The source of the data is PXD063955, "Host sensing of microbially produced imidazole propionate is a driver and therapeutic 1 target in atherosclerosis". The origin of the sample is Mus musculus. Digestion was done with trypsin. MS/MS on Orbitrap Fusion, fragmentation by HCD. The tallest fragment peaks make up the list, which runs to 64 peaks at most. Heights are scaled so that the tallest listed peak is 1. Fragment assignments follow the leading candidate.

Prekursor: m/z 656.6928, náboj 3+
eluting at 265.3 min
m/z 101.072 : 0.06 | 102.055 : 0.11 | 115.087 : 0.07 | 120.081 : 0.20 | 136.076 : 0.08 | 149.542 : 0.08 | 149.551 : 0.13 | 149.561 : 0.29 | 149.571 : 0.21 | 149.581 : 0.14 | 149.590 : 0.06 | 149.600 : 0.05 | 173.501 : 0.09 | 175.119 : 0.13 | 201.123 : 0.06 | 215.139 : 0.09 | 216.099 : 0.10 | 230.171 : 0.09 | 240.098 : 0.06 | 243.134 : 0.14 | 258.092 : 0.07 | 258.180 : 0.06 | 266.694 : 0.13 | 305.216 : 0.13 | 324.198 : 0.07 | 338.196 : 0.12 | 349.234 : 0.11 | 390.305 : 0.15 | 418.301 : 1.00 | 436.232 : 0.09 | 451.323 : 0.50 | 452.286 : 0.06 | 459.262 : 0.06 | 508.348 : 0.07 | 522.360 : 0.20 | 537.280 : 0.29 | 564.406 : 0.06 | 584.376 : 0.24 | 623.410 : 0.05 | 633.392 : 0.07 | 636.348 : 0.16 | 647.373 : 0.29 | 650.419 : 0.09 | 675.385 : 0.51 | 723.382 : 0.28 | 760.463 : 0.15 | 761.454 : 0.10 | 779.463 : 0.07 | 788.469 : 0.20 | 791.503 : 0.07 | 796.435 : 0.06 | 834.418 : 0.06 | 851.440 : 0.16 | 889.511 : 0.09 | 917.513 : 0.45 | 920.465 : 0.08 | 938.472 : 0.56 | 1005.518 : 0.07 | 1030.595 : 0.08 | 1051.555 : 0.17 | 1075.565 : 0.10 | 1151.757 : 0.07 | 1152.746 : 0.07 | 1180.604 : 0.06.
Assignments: 175.119 (y1 +R), 436.232 (y4 +GFG), 537.280 (y5 +T), 636.348 (y6 +V), 723.382 (y7 +S), 851.440 (y8 +Q), 938.472 (y9 +S), 1051.555 (y10 +I), 1180.604 (y11 +E), 418.301 (b1 +(tmtpro)-L), 675.385 (b3 +PC(cam)), 788.469 (b4 +L), 917.513 (b5 +E), 1030.595 (b6 +I), 834.418 (y8-NH3), 920.465 (y9-H2O), 390.305 (a1), 889.511 (a5), 201.123 (IS internal), 215.139 (LE-CO internal), 216.099 (SQ internal), 243.134 (LE internal), 258.092 (PC(cam) internal), 101.072 (imm Q), 102.055 (imm E), 120.081 (imm F), 305.216 (cleaved tag)
Top candidate: (tmtpro)-LPC(cam)LEISQSVTGFGR (confidence 99%)
Formula: C80[13C]7H143N21[15N]2O26S
Monoisotopic mass: 1967.0471 Da
Precursor error: +4.8 ppm
Matched intensity: 56%
Bonds covered: 11 of 14
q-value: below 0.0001
Taxon: Mus musculus
Observed mass: 1967.057 Da
Residues the ladder does not order: P2-C3, G12-G14